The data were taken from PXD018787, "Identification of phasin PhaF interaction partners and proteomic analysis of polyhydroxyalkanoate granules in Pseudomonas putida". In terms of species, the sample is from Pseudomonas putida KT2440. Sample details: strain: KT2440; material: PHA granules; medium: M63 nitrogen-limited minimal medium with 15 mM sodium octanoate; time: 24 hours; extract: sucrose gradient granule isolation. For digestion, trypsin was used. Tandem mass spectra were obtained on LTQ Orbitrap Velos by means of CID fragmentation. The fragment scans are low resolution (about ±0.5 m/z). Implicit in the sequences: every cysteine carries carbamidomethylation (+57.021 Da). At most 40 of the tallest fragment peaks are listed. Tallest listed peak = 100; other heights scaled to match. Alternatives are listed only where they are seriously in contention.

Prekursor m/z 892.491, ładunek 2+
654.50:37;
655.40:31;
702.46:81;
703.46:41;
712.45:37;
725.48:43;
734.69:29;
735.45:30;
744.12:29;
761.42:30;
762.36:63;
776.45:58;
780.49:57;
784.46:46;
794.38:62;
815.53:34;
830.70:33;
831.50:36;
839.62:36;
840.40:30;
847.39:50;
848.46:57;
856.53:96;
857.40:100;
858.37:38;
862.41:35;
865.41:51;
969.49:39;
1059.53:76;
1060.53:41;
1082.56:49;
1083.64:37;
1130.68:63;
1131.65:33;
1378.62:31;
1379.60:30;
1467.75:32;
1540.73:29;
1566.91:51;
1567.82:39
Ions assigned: no assignments
Proposed sequence: no confident match
Neutral mass: 1782.967 Da